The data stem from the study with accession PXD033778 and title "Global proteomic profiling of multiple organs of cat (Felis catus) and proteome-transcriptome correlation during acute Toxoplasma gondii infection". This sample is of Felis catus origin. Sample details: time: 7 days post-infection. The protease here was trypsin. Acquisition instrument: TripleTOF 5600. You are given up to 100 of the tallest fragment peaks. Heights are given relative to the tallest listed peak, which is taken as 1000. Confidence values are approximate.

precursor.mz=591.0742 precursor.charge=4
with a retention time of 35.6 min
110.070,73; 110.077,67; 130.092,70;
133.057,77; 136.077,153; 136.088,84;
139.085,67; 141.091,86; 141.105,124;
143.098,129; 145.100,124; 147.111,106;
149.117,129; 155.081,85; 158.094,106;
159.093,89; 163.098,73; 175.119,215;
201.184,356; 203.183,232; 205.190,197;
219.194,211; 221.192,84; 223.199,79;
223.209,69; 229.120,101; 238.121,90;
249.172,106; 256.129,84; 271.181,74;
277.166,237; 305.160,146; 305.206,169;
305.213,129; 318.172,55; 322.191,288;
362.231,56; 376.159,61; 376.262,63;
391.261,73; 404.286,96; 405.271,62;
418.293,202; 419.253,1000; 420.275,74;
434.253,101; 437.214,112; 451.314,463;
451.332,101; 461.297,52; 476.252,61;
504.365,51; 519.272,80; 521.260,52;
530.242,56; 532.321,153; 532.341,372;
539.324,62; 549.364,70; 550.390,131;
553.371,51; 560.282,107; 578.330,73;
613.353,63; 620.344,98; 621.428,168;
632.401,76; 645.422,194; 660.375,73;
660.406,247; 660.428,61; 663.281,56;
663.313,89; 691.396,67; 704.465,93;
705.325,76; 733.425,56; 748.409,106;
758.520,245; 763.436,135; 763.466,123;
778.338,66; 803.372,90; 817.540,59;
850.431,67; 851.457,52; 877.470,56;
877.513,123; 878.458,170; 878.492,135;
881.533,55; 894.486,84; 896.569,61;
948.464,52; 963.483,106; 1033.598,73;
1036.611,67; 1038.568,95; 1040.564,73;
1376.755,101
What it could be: {"[+304.2054]-NLQPASEYTATLM[+15.9949]AVK[+304.2054]": "90%"}
Chemical formula: C90[13C]14H173N25[15N]2O32S | Calculated monoisotopic mass: 2360.2871 Da | Error: -8.2 ppm | Cleavages seen: 7 of 15 | Precursor neutral mass: 2360.268 Da | Residues the ladder does not order: P4-T11, L12-M13
Ions assigned: 136.077 -> imm Y; 238.121 -> int(PAS-H2O); 256.129 -> int(PAS); 305.213 -> cleaved tag; 391.261 -> a1; 419.253 -> b1; 451.314 -> y1; 532.341 -> b2; 550.390 -> y2; 621.428 -> y3; 632.401 -> a3; 660.406 -> b3; 704.465 -> y4-CH4SO; 851.457 -> y13 2+; 881.533 -> y5; 1036.611 -> y7-NH3